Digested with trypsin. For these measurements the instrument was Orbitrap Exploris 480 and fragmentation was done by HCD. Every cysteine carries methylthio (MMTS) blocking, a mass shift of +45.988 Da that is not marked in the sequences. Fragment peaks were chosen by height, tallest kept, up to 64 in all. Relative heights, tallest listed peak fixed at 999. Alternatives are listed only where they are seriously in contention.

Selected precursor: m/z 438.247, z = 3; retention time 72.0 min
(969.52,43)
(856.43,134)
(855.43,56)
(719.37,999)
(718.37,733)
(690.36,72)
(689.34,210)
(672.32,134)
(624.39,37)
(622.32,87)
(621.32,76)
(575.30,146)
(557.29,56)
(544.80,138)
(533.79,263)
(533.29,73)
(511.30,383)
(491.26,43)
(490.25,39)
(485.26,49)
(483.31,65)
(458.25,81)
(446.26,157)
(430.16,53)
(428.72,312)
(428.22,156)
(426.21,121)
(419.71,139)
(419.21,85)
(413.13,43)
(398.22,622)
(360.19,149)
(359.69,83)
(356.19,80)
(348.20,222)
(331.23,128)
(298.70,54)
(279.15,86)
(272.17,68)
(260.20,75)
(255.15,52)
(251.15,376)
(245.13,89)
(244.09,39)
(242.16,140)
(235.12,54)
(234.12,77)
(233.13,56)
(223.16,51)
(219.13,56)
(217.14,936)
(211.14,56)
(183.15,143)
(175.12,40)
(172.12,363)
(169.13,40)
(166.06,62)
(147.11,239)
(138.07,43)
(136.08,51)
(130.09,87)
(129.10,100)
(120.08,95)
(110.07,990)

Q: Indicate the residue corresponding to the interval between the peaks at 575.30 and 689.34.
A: Peak-to-peak difference 114.04; matches asparagine (N), residue mass 114.04.

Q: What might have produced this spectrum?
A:
  IHFLLNEDALK - 99%

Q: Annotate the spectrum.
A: y(1)+ (147.11); y(2)+ (260.20); y(3)+ (331.23); y(4)+ (446.26); y(5)+ (575.30); y(6)+ (689.34); b(2)+ (251.15); b(3)+ (398.22); b(4)+ (511.30); b(5)+ (624.39); y(1)-H2O+ (129.10); y(1)-NH3+ (130.09); y(5)-H2O+ (557.29); y(5)-H2O++ (279.15); y(6)-NH3+ (672.32); a(2)+ (223.16); a(4)+ (483.31); int NEDA (430.16); immonium H (110.07); immonium F (120.08)

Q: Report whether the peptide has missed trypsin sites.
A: It has none.

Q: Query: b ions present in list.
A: b2, b3, b4 and b5.

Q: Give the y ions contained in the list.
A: y1, y2, y3, y4, y5 and y6.

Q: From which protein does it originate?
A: Alpha-1-macroglobulin (A1m, Q63041), residues 477 to 487 (shared; other genes: 1).